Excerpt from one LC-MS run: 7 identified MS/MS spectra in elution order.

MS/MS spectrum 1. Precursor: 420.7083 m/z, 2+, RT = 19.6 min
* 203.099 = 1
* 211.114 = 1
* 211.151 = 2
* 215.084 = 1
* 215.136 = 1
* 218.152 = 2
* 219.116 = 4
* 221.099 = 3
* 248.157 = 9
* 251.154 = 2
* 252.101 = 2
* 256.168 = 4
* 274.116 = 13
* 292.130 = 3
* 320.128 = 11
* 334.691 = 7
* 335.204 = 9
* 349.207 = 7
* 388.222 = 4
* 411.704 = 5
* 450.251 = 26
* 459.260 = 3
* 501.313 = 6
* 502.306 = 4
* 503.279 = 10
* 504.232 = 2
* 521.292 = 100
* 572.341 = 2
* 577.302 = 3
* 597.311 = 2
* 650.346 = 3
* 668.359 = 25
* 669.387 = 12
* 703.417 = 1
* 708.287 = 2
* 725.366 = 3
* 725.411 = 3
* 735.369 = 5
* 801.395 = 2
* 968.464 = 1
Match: DGFATTTK - 99%
Annotation: [(248.16, "y(2)+"), (292.13, "a(3)+"), (320.13, "b(3)+"), (334.69, "y(6)++"), (349.21, "y(3)+"), (411.70, "precursor-H2O++"), (450.25, "y(4)+"), (503.28, "y(5)-H2O+"), (521.29, "y(5)+"), (650.35, "y(6)-H2O+"), (668.36, "y(6)+")]

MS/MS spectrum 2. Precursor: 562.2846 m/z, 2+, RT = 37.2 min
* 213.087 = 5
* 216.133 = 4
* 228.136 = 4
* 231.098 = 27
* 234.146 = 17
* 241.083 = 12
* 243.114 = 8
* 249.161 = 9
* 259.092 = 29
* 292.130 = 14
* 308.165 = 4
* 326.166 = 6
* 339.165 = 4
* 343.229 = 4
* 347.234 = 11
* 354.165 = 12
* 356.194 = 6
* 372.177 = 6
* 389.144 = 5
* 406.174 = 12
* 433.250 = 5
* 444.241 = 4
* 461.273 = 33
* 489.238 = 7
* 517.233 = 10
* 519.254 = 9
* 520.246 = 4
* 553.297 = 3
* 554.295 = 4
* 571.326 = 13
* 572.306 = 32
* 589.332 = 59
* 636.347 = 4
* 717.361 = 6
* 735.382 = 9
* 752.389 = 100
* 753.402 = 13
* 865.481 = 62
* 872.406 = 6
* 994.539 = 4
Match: EELYQNLSK - 99%
Annotation: [(216.13, "y(2)-H2O+"), (228.14, "internal-NL"), (231.10, "a(2)+"), (234.15, "y(2)+"), (241.08, "b(2)-H2O+"), (259.09, "b(2)+"), (292.13, "internal-YQ"), (347.23, "y(3)+"), (354.17, "b(3)-H2O+"), (356.19, "internal-QNL"), (372.18, "b(3)+"), (406.17, "internal-YQN"), (433.25, "y(7)++"), (444.24, "y(4)-NH3+"), (461.27, "y(4)+"), (517.23, "b(4)-H2O+"), (519.25, "internal-LYQN"), (571.33, "y(5)-H2O+"), (572.31, "y(5)-NH3+"), (589.33, "y(5)+"), (735.38, "y(6)-NH3+"), (752.39, "y(6)+"), (865.48, "y(7)+"), (872.41, "b(7)-H2O+"), (994.54, "y(8)+")]

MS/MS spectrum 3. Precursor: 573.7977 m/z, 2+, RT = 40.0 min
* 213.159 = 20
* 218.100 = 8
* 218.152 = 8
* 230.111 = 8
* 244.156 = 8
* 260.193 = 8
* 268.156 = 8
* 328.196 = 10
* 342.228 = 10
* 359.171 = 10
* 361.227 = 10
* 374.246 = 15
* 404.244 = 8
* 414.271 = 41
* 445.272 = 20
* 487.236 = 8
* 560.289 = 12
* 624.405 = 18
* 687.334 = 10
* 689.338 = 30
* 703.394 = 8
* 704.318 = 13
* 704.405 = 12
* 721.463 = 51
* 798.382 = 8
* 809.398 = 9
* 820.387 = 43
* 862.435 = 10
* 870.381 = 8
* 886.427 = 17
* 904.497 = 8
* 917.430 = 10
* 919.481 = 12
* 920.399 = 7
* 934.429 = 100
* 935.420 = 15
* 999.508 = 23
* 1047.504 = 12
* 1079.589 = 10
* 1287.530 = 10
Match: VINMEDANIK - 99%
Annotation: [(213.16, "b(2)+"), (260.19, "y(2)+"), (359.17, "internal-INM"), (374.25, "y(3)+"), (445.27, "y(4)+"), (689.34, "y(6)+"), (820.39, "y(7)+"), (870.38, "b(8)-NH3+"), (934.43, "y(8)+"), (1047.50, "y(9)+")]

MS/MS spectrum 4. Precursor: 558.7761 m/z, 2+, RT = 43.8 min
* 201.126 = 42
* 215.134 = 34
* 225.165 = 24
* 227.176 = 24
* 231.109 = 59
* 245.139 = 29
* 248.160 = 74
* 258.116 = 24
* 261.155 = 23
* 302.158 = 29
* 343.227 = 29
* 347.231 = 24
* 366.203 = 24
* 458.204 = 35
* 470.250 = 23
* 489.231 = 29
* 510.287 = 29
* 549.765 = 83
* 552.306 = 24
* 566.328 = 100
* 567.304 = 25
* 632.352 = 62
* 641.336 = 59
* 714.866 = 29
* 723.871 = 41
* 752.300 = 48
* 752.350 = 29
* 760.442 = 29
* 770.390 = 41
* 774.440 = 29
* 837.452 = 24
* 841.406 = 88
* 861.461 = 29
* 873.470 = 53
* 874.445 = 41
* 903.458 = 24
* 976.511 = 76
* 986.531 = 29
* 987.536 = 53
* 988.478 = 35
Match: QFAEMYVTK - 99%
Annotation: [(248.16, "y(2)+"), (347.23, "y(3)+"), (458.20, "b(4)-H2O+"), (510.29, "y(4)+"), (549.77, "precursor-H2O++"), (641.34, "y(5)+"), (752.30, "b(6)-H2O+"), (752.35, "y(6)-H2O+"), (770.39, "y(6)+"), (841.41, "y(7)+"), (988.48, "y(8)+")]

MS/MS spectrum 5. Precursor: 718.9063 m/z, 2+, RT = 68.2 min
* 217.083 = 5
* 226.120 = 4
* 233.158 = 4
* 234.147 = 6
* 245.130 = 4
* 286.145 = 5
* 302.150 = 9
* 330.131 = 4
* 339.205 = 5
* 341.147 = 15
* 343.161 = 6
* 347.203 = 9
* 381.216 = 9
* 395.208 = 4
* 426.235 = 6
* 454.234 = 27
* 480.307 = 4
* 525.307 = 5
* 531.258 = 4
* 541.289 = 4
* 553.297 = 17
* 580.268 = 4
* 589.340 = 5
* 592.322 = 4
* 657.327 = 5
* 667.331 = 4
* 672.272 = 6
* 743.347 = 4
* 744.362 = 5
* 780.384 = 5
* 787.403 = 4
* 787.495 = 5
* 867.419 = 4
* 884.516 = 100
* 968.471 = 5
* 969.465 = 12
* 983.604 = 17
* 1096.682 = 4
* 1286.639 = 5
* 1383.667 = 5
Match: DPQLVPILVDTAR - 90%
Annotation: [(217.08, "internal-DT"), (226.12, "internal-PQ"), (339.21, "internal-PQL"), (341.15, "b(3)+"), (347.20, "y(3)+"), (426.24, "a(4)+"), (454.23, "b(4)+"), (525.31, "a(5)+"), (553.30, "b(5)+"), (884.52, "y(8)+"), (983.60, "y(9)+"), (1096.68, "y(10)+")]

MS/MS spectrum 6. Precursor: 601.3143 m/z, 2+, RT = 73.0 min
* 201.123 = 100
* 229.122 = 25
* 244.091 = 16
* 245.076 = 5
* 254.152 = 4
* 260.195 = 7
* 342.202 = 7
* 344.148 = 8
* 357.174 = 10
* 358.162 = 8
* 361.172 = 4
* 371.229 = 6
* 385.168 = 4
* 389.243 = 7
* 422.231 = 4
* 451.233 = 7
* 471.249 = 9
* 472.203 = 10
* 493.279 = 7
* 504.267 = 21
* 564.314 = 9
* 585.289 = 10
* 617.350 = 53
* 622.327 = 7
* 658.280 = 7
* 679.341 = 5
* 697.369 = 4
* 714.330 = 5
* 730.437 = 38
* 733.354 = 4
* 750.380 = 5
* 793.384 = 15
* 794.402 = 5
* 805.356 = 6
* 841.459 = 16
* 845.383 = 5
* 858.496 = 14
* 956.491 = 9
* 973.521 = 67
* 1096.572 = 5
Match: DIDQIIDELK - 90%
Annotation: [(201.12, "a(2)+"), (229.12, "b(2)+"), (244.09, "internal-DQ"), (245.08, "internal-DE"), (260.20, "y(2)+"), (342.20, "internal-IID"), (344.15, "b(3)+"), (358.16, "internal-IDE"), (371.23, "y(3)-H2O+"), (389.24, "y(3)+"), (471.25, "internal-IIDE"), (472.20, "b(4)+"), (504.27, "y(4)+"), (585.29, "b(5)+"), (617.35, "y(5)+"), (730.44, "y(6)+"), (841.46, "y(7)-NH3+"), (858.50, "y(7)+"), (956.49, "y(8)-NH3+"), (973.52, "y(8)+")]

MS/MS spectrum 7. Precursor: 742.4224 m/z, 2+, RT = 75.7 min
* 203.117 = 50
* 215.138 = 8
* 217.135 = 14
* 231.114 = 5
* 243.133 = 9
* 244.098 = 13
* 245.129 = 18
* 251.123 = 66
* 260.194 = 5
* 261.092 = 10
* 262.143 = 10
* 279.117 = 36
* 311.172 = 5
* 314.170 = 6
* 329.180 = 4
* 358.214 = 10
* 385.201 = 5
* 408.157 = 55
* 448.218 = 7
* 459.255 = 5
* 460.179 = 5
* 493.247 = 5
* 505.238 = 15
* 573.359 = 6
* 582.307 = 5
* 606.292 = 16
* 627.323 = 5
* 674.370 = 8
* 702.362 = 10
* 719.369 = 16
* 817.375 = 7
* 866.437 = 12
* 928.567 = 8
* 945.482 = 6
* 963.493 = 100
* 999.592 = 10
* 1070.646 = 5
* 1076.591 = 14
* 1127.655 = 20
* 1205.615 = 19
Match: ADGLGAAELLEAILK - 90%
Annotation: [(260.19, "y(2)+"), (573.36, "y(5)+"), (928.57, "y(8)+"), (999.59, "y(9)+"), (1070.65, "y(10)+"), (1127.66, "y(11)+")]

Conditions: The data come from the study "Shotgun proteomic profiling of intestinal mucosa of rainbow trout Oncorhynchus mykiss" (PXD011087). Biological source: Oncorhynchus mykiss. Conditions of this sample: material: posterior intestinal mucosa; treatment: Yersinia ruckeri biotype 2 (A7959-11) bath exposure; time: 3 days post exposure; extract: FASP tryptic digest. Enzyme: trypsin. Measurements were performed with TripleTOF 5600 as the instrument.